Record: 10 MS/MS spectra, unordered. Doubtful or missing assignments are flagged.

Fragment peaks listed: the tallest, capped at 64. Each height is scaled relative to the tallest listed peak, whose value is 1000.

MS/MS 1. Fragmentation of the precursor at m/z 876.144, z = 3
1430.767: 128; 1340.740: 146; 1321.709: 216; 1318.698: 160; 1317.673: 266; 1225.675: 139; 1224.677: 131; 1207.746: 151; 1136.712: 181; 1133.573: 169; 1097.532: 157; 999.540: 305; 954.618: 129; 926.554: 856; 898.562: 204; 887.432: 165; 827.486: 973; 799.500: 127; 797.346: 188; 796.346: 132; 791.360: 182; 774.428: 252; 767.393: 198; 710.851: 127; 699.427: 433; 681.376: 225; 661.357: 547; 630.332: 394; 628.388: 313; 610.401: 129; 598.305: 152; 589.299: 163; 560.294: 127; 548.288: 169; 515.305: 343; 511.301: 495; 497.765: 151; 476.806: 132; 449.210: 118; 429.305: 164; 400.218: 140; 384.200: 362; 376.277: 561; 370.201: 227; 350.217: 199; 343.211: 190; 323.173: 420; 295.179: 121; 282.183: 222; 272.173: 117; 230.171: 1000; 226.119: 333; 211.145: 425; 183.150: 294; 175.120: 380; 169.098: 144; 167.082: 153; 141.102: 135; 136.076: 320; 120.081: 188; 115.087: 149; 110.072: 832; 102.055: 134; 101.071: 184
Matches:
#1 [TMT6plex]-EGVLAQVPLAPPQPGAPPS[Phospho]PAPAR: 90%
Modifications: a TMT 6/10/11-plex tag on the N-terminus and phosphorylation on S19; Calculated mass: 2625.3883 Da; Residues the ladder does not order: E1-V3, P8-S19, P20-A21, P22-A23
Assignments: 175.120: y1 +R, 343.211: y3 +PA, 511.301: y5 +PA, 515.305: b3 +[TMT6plex]-EGV, 628.388: b4 +L, 699.427: b5 +A, 827.486: b6 +Q, 926.554: b7 +V, 774.428: y8-H3PO4, 999.540: y11-H3PO4, 1321.709: y14-H3PO4, 661.357: y14-H3PO4^2, 898.562: a7, 226.119: internal PGA, 282.183: internal PLA, 323.173: internal PPQ, 548.288: internal PPQPGA, 101.071: imm. Q, 102.055: imm. E, 230.171: intact tag

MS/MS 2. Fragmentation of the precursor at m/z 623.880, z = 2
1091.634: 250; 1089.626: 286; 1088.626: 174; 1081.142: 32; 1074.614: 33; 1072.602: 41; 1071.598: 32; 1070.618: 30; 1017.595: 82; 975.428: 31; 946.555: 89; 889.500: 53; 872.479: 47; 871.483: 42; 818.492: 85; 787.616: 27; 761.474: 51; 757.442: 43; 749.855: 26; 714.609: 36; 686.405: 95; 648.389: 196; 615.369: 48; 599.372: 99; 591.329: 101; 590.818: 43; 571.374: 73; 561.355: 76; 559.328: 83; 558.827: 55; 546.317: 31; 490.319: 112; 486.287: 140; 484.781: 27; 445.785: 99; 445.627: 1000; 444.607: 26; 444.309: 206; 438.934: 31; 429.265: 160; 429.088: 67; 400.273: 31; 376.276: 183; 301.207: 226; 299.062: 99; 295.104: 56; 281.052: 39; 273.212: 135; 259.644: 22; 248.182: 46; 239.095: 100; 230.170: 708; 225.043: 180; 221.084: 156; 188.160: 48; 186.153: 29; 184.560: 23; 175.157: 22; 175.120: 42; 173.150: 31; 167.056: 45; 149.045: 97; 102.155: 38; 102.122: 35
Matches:
#1 [TMT6plex]-AQGISANK[TMT6plex]: 99%
Modifications: a TMT 6/10/11-plex tag on the N-terminus and a TMT 6/10/11-plex tag on K8; Calculated mass: 1245.7447 Da; Residues the ladder does not order: none
Assignments: 376.276: y1 +K[TMT6plex], 490.319: y2 +N, 561.355: y3 +A, 648.389: y4 +S, 761.474: y5 +I, 818.492: y6 +G, 946.555: y7 +Q, 301.207: b1 +[TMT6plex]-A, 429.265: b2 +Q, 486.287: b3 +G, 599.372: b4 +I, 686.405: b5 +S, 757.442: b6 +A, 871.483: b7 +N, 273.212: a1, 571.374: a4, 615.369: p-NH3^2, 230.170: intact tag, 872.479: b7 isotope

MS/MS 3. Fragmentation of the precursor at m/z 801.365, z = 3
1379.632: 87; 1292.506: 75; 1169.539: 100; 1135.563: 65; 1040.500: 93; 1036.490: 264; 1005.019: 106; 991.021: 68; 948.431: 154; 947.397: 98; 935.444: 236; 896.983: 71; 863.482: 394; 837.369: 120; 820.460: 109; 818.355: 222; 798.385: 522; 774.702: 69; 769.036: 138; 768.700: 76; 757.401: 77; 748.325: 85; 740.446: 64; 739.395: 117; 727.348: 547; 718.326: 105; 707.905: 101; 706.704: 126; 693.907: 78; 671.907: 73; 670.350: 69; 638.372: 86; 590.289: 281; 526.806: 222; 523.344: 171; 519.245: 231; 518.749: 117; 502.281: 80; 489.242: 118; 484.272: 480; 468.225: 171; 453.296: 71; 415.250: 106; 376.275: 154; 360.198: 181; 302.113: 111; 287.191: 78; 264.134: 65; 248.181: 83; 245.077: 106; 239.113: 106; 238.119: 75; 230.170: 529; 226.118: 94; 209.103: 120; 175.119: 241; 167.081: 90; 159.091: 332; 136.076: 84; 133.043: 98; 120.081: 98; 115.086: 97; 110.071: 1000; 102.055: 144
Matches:
#1 [TMT6plex]-GQS[Phospho]PSAWDEVTHAHTEAGGR: 90%
#2 [TMT6plex]-GQSPS[Phospho]AWDEVTHAHTEAGGR: 10%
The site of the modification is ambiguous.
Modifications: a TMT 6/10/11-plex tag on the N-terminus and phosphorylation on S3; Calculated mass: 2401.0651 Da; Residues the ladder does not order: S3-A6, D8-E9, A17-G19
Assignments under the best match: 175.119: y1 +R, 360.198: y4 +AGG, 489.242: y5 +E, 590.289: y6 +T, 727.348: y7 +H, 798.385: y8 +A, 935.444: y9 +H, 468.225: y9^2, 1036.490: y10 +T, 518.749: y10^2, 1135.563: y11 +V, 1379.632: y13 +DE, 287.191: b1 +[TMT6plex]-G, 415.250: b2 +Q, 837.369: b6, 484.272: b3-H3PO4, 748.325: b5-H2O, 739.395: b6-H3PO4, 1040.500: b8-H3PO4, 1169.539: b9-H3PO4, 768.700: p-H3PO4^3, 209.103: internal HA, 239.113: internal TH, 245.077: internal DE, 302.113: internal WD, 102.055: imm. E, 110.071: imm. H, 159.091: imm. W, 230.170: intact tag, 769.036: p-H3PO4^3 isotope

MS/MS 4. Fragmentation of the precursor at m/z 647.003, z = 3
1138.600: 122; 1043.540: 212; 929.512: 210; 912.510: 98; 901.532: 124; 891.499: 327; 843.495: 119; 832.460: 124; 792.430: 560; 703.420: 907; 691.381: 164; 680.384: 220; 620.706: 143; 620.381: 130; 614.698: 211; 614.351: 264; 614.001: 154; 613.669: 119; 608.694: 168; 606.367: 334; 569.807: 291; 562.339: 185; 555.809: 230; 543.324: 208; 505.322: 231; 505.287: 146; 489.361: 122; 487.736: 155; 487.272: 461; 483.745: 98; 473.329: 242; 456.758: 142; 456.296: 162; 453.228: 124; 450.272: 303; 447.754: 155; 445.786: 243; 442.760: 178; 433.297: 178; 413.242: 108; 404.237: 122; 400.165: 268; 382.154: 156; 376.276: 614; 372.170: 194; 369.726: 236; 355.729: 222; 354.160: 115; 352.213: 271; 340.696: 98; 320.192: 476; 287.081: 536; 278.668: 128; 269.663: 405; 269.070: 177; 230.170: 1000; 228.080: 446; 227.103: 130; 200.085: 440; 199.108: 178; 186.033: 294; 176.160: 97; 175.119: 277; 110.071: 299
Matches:
#1 [TMT6plex]-RSPS[Phospho]VSSPEPTEK[TMT6plex]: 75%
#2 [TMT6plex]-RS[Phospho]PSVSSPEPTEK[TMT6plex]: 20%
The site of the modification is ambiguous.
Assignments under the best match: 376.276: y1 +K[TMT6plex], 505.322: y2 +E, 606.367: y3 +T, 703.420: y4 +P, 352.213: y4^2, 832.460: y5 +E, 929.512: y6 +P, 320.192: b4-H3PO4^2, 369.726: b5-H3PO4^2, 413.242: b6-H3PO4^2, 453.228: b6-H2O^2, 912.510: b7-H3PO4, 456.758: b7-H3PO4^2, 505.287: b8-H3PO4^2, 1138.600: b9-H3PO4, 569.807: b9-H3PO4^2, 230.170: intact tag

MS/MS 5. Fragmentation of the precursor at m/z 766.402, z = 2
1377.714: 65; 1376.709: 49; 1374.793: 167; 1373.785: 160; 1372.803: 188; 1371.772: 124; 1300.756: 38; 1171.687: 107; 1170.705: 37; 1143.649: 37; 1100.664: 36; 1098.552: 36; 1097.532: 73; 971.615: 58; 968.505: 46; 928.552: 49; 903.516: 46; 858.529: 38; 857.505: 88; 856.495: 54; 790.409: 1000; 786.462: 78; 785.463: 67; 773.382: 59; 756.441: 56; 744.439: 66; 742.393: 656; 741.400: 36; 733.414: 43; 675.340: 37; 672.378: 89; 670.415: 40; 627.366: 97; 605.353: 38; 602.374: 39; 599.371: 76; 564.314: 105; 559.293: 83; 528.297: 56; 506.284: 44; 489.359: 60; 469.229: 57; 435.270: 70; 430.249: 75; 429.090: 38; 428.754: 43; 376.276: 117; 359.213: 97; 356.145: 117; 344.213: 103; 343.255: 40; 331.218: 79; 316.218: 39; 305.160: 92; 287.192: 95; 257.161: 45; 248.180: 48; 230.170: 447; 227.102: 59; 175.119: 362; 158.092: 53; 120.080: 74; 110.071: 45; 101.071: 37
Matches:
#1 [TMT6plex]-GGPSVDPEELFR: 99%
Modifications: a TMT 6/10/11-plex tag on the N-terminus; Calculated mass: 1530.7881 Da; Residues the ladder does not order: P3-S4, P7-E8, L10-F11
Assignments: 175.119: y1 +R, 435.270: y3 +LF, 564.314: y4 +E, 790.409: y6 +PE, 287.192: b1 +[TMT6plex]-G, 344.213: b2 +G, 528.297: b4 +PS, 627.366: b5 +V, 742.393: b6 +D, 1097.532: b9 +PEE, 158.092: y1-NH3, 305.160: y2-NH3, 675.340: y5-H2O, 773.382: y6-NH3, 316.218: a2, 599.371: a5, 227.102: internal PE, 356.145: internal PEE, 469.229: internal PEEL, 120.080: imm. F, 230.170: intact tag

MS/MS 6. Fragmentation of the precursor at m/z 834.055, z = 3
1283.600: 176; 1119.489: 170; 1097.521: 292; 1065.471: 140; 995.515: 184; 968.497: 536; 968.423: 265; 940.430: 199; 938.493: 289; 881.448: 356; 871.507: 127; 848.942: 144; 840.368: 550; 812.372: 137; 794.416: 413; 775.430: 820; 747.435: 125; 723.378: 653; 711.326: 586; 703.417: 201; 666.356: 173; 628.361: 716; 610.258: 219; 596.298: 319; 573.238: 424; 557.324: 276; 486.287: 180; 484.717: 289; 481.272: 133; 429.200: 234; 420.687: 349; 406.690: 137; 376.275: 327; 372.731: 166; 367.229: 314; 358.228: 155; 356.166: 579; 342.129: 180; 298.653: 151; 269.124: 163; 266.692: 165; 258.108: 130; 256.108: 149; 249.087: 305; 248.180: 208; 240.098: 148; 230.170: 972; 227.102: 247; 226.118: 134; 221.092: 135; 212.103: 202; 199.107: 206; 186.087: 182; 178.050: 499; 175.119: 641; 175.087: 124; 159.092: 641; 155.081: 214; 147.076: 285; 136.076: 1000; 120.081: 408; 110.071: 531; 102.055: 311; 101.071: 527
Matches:
#1 [TMT6plex]-QQAAFYGQTLGQAQAHS[Phospho]QEQ: 99%
Modifications: a TMT 6/10/11-plex tag on the N-terminus and phosphorylation on S17; Calculated mass: 2499.1383 Da; Residues the ladder does not order: Q8-E19
Assignments: 147.076: y1 +Q, 358.228: b1 +[TMT6plex]-Q, 486.287: b2 +Q, 557.324: b3 +A, 628.361: b4 +A, 775.430: b5 +F, 938.493: b6 +Y, 995.515: b7 +G, 258.108: y2-H2O, 610.258: y5-H3PO4, 1065.471: y10-H3PO4, 747.435: a5, 101.071: imm. Q, 102.055: imm. E, 110.071: imm. H, 120.081: imm. F, 136.076: imm. Y, 230.170: intact tag

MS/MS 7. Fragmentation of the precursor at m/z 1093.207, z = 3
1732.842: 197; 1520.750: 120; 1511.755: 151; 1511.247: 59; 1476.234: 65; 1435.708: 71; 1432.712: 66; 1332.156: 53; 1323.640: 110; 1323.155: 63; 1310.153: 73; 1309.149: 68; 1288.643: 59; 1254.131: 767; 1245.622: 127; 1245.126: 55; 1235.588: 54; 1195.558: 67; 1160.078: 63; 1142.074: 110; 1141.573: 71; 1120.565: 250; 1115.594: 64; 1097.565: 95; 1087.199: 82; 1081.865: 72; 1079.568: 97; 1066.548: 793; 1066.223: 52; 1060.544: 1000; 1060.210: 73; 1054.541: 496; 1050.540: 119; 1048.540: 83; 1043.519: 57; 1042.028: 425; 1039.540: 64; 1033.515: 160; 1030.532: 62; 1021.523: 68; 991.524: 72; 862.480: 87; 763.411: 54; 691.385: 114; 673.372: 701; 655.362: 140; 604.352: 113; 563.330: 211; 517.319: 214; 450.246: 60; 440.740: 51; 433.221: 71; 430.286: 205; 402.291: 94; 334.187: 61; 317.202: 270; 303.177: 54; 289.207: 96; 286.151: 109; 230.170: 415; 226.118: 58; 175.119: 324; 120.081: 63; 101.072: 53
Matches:
#1 [TMT6plex]-SLSSS[Phospho]PQAQPPRPAELSDEEVAELFQR: 99%
Modifications: a TMT 6/10/11-plex tag on the N-terminus and phosphorylation on S5; Calculated mass: 3276.5867 Da; Residues the ladder does not order: P6-Q7, A8-Q9, P10-R12, P13-E15, L16-S17, A22-E23
Assignments: 175.119: y1 +R, 303.177: y2 +Q, 450.246: y3 +F, 563.330: y4 +L, 763.411: y6 +AE, 862.480: y7 +V, 991.524: y8 +E, 1120.565: y9 +E, 1235.588: y10 +D, 1435.708: y12 +LS, 1732.842: y15 +PAE, 1042.028: y18^2 +PPR, 1141.573: y20^2 +AQ, 1254.131: y22^2 +PQ, 317.202: b1 +[TMT6plex]-S, 430.286: b2 +L, 517.319: b3 +S, 604.352: b4 +S, 1195.558: b9, 286.151: y2-NH3, 433.221: y3-NH3, 1033.515: y18-NH3^2, 1245.126: y22-H2O^2, 1245.622: y22-NH3^2, 1288.643: y23-H3PO4^2, 1332.156: y24-H3PO4^2, 673.372: b5-H3PO4, 1030.532: b18-H3PO4^2, 1309.149: b23-H3PO4^2, 289.207: a1, 402.291: a2, 1060.544: p-H3PO4^3, 1087.199: p-H2O^3, 226.118: internal PQ, 101.072: imm. Q, 120.081: imm. F, 230.170: intact tag, 1142.074: y20^2 isotope

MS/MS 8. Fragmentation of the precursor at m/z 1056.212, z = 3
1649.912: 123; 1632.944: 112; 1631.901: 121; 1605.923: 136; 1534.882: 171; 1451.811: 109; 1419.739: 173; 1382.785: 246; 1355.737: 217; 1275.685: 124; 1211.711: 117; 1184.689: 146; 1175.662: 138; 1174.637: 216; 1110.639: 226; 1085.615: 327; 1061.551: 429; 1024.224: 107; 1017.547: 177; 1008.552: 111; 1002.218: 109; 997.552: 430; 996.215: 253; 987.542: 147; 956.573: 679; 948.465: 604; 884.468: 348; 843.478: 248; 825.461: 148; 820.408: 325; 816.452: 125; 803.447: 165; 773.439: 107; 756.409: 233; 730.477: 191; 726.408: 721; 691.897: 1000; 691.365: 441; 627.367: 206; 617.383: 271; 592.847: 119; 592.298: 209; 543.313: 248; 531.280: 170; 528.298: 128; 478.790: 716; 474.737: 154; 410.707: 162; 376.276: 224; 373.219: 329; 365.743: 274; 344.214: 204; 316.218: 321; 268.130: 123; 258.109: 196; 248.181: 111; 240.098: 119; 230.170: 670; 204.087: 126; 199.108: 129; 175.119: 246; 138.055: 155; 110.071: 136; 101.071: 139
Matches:
#1 [TMT6plex]-NM[Oxidation]TVEQLLTGSPTS[Phospho]PTVEPEK[TMT6plex]PTR: 98%
Modifications: a TMT 6/10/11-plex tag on the N-terminus, oxidation on M2, phosphorylation on S14 and a TMT 6/10/11-plex tag on K21; Calculated mass: 3165.6034 Da; Residues the ladder does not order: M2-T3, G10-S11, P12-S14, P15-T16, P19-E20, P22-T23
Assignments: 175.119: y1 +R, 373.219: y3 +PT, 730.477: y4 +K[TMT6plex], 365.743: y4^2, 956.573: y6 +PE, 478.790: y6^2, 1085.615: y7 +E, 543.313: y7^2, 1184.689: y8 +V, 592.847: y8^2, 1382.785: y10 +PT, 691.897: y10^2, 344.214: b1 +[TMT6plex]-N, 592.298: b3 +M[Oxidation]T, 691.365: b4 +V, 820.408: b5 +E, 948.465: b6 +Q, 1061.551: b7 +L, 1174.637: b8 +L, 1275.685: b9 +T, 1419.739: b11 +GS, 1451.811: y11-H3PO4, 726.408: y11-H3PO4^2, 1649.912: y13-H3PO4, 825.461: y13-H3PO4^2, 528.298: b3-CH4SO, 627.367: b4-CH4SO, 756.409: b5-CH4SO, 884.468: b6-CH4SO, 997.552: b7-CH4SO, 1110.639: b8-CH4SO, 1355.737: b11-CH4SO, 316.218: a1, 199.108: internal PT, 240.098: internal EQ-H2O, 258.109: internal EQ, 101.071: imm. Q, 230.170: intact tag

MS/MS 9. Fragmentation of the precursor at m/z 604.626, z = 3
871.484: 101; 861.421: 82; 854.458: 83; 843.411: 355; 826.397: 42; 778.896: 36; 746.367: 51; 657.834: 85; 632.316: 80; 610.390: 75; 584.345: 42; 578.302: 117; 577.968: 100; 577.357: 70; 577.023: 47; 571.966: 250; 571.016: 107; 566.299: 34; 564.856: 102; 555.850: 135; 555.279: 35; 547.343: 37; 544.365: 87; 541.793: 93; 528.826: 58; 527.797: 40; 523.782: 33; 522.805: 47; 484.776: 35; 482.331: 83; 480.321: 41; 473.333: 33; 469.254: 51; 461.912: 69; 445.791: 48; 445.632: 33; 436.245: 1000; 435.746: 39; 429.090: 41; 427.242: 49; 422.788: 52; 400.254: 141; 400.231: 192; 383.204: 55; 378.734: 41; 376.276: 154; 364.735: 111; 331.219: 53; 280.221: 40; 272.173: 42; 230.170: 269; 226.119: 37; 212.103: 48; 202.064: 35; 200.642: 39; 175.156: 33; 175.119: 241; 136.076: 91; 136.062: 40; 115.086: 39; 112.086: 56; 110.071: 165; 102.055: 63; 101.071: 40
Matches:
#1 [TMT6plex]-RLQEDPNYS[Phospho]PQR: 99%
Modifications: a TMT 6/10/11-plex tag on the N-terminus and phosphorylation on S9; Calculated mass: 1810.8566 Da; Residues the ladder does not order: R1-E4, Y8-S9, P10-Q11
Assignments: 175.119: y1 +R, 400.231: y3 +PQ, 378.734: b4^2, 871.484: b5 +D, 436.245: b5^2, 484.776: b6^2 +P, 541.793: b7^2 +N, 383.204: y3-NH3, 469.254: y4-H3PO4, 632.316: y5-H3PO4, 746.367: y6-H3PO4, 843.411: y7-H3PO4, 482.331: b2-NH3, 610.390: b3-NH3, 854.458: b5-NH3, 427.242: b5-H2O^2, 657.834: b9-H3PO4^2, 571.966: p-H3PO4^3, 212.103: internal PN, 226.119: internal PQ, 101.071: imm. Q, 102.055: imm. E, 112.086: imm. R-NH3, 136.076: imm. Y, 230.170: intact tag

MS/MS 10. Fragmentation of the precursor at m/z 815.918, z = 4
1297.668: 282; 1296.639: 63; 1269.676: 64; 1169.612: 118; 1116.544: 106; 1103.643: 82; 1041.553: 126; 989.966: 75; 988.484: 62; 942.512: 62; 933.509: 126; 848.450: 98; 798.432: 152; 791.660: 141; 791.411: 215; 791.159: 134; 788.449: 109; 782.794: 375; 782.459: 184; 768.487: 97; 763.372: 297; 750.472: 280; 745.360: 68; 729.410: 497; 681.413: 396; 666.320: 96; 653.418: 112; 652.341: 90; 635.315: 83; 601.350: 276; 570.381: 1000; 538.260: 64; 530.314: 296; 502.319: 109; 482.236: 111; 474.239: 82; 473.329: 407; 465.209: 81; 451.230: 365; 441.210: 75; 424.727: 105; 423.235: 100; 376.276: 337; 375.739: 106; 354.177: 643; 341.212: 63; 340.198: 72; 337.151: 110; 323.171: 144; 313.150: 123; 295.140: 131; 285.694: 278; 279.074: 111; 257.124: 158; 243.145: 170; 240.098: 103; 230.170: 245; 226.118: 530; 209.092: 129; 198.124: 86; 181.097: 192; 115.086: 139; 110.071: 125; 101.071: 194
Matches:
#1 [TMT6plex]-GSGVAQSPQQQPPQQPSQPQQPT[Phospho]PPK[TMT6plex]: 90%
Modifications: a TMT 6/10/11-plex tag on the N-terminus, phosphorylation on T23 and a TMT 6/10/11-plex tag on K26; Calculated mass: 3259.6392 Da; Residues the ladder does not order: G1-V4, S7-Q9, P12-Q21, P22-T23
Assignments: 376.276: y1 +K[TMT6plex], 473.329: y2 +P, 570.381: y3 +P, 285.694: y3^2, 848.450: y5 +PT[Phospho], 424.727: y5^2, 530.314: b4, 601.350: b5 +A, 729.410: b6 +Q, 1041.553: b9 +SPQ, 1169.612: b10 +Q, 1297.668: b11 +Q, 653.418: y4-H3PO4, 750.472: y5-H3PO4, 375.739: y5-H3PO4^2, 1103.643: y8-H3PO4, 933.509: y15-H3PO4^2, 798.432: b7-H2O, 502.319: a4, 1269.676: a11, 198.124: internal PQ-CO, 226.118: internal PQ, 257.124: internal QQ, 279.074: internal PT[Phospho], 295.140: internal QSP-H2O, 313.150: internal QSP, 323.171: internal QPP, 354.177: internal PQQ, 441.210: internal QSPQ, 451.230: internal QQPP, 482.236: internal PQQQ, 538.260: internal PQQPS, 635.315: internal PPQQPS, 666.320: internal PQQPSQ, 101.071: imm. Q, 230.170: intact tag

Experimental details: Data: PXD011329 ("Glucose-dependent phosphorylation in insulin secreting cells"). Taxonomy: Rattus norvegicus. Digestion: trypsin. Acquisition was done on LTQ Orbitrap Elite.